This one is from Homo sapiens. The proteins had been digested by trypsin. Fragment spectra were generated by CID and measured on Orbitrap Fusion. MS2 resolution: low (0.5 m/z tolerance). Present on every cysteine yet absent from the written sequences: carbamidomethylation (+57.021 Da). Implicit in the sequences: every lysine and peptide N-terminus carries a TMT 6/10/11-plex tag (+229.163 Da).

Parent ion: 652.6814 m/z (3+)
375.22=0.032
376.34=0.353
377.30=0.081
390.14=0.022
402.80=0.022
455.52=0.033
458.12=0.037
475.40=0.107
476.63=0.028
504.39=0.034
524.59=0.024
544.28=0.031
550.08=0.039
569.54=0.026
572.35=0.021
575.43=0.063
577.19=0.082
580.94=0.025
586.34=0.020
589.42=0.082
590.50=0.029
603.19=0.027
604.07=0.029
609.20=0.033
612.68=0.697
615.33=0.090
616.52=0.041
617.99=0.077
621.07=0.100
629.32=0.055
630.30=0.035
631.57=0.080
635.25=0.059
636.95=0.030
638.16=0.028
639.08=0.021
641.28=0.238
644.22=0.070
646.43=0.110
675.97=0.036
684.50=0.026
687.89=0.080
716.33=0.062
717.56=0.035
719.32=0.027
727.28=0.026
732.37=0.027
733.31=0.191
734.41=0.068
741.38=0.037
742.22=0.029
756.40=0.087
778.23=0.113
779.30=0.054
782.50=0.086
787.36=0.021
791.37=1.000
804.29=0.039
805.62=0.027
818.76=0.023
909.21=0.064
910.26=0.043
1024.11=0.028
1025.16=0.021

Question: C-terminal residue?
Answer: That is lysine (K).

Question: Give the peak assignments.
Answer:
- 376.34: y1
- 377.30: y1 iso1
- 475.40: y2
- 544.28: b3
- 577.19: b8(2+)
- 589.42: y3
- 590.50: y3 iso1
- 612.68: b9(2+)
- 615.33: b4
- 616.52: b4 iso1
- 646.43: y4
- 733.31: y5
- 734.41: y5 iso1
- 778.23: b5
- 779.30: b5 iso1
- 791.37: b13(2+)

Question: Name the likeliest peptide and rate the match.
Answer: NSIAYMDQASGNVK - 99%

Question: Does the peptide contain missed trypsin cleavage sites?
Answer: No site was missed.

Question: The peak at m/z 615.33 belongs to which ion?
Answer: The ion at m/z 615.33 is b4, corresponding to the first 4 residues (NSIA), charge 1+.

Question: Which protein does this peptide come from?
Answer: Collagen alpha-1(III) chain (COL3A1, P02461), residues 1374 to 1387.

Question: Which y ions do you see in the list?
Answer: y1, y2, y3, y4 and y5.